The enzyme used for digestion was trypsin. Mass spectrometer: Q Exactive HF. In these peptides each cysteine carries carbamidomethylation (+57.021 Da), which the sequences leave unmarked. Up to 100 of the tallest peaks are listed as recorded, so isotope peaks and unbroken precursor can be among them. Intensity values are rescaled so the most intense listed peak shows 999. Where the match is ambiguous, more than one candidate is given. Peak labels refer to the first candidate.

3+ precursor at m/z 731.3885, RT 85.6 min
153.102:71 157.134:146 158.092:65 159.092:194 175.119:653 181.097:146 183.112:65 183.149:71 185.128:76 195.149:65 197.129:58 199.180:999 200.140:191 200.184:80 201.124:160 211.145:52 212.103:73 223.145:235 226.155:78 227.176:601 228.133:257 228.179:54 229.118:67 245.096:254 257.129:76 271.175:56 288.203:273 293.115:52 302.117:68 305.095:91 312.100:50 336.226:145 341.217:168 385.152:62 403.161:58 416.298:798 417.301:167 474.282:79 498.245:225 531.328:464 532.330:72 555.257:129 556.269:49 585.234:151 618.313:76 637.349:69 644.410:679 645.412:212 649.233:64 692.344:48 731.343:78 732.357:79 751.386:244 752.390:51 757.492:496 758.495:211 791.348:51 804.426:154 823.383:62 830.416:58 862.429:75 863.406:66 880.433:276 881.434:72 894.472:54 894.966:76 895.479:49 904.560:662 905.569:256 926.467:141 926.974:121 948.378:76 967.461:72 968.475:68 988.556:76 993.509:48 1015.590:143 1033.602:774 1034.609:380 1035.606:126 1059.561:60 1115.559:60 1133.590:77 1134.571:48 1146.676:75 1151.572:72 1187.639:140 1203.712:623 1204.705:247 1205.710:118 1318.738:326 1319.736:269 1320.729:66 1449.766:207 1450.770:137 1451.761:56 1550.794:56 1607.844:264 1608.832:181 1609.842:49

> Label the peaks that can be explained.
{"175.119": "y1 +R", "288.203": "y2 +L", "416.298": "y3 +K", "531.328": "y4 +D", "644.410": "y5 +I", "757.492": "y6 +L", "904.560": "y7 +F", "1033.602": "y8 +E", "1146.676": "y9 +I", "1203.712": "y10 +G", "1318.738": "y11 +D", "1449.766": "y12 +M", "1607.844": "y14 +GT", "804.426": "y14^2+", "926.467": "y16^2+ +PM(+15.99)", "227.176": "b2 +IL", "341.217": "b3 +N", "158.092": "y1-NH3", "271.175": "y2-NH3", "200.140": "y3-NH3^2+", "1015.590": "y8-H2O", "894.472": "y16-CH4SO^2+", "199.180": "a2", "201.124": "internal-ID-CO", "212.103": "internal-NP", "228.133": "internal-LN", "229.118": "internal-ID", "245.096": "internal-PM(+15.99)", "302.117": "internal-PM(+15.99)G", "403.161": "internal-PM(+15.99)GT", "649.233": "internal-PM(+15.99)GTMD", "200.184": "a2 13C", "228.179": "b2 13C", "417.301": "y3 13C", "532.330": "y4 13C", "645.412": "y5 13C", "758.495": "y6 13C", "894.966": "y16-CH4SO^2+ 13C", "905.569": "y7 13C", "926.974": "y16^2+ 13C", "1034.609": "y8 13C", "1035.606": "y8 13C2", "1204.705": "y10 13C", "1205.710": "y10 13C2", "1319.736": "y11 13C", "1320.729": "y11 13C2", "1450.770": "y12 13C", "1451.761": "y12 13C2"}

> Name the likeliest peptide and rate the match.
ILNPM(+15.99)GTMDGIEFLIDKLR (prob. 99%)

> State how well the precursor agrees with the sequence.
From the calculated m/z, 731.3866, an error of +2.5 ppm follows.